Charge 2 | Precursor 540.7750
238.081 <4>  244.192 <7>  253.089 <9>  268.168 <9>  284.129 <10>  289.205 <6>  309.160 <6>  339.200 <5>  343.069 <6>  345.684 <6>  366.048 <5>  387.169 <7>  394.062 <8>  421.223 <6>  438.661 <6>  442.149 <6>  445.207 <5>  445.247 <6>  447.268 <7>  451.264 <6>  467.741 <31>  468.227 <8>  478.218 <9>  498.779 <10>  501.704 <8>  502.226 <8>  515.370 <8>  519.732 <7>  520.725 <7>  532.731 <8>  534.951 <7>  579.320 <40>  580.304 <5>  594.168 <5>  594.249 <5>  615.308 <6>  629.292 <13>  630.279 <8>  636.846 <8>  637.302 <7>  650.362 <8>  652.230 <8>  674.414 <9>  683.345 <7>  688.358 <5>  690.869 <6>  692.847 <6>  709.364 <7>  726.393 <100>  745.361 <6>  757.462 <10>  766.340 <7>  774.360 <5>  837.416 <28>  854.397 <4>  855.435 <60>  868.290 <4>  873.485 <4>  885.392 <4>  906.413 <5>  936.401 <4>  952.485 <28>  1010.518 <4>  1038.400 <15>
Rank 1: AGPEFQYIR
Conf.: 99%
Formula: C50H73N13O14; Precursor mass error: -4.2 ppm; Measured neutral mass: 1079.535 Da
Interpreted peaks: 451.264 y3, 467.741 y7-H2O²⁺, 468.227 y7-NH3²⁺, 502.226 b5, 579.320 y4, 630.279 b6, 709.364 y5-NH3, 726.393 y5, 837.416 y6-H2O, 855.435 y6, 952.485 y7

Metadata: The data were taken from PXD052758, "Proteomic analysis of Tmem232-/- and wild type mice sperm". The material is from Mus musculus. The sample: material: sperm from caudal epididymis; time: 8 weeks old; multiplexed genotypes: Tmem232 knockout and wild type. The digesting enzyme was trypsin. The experiment used timsTOF Pro as its mass spectrometer. Peaks come from MaxQuant's processed lists, in which most multiply charged fragments are given as 1+.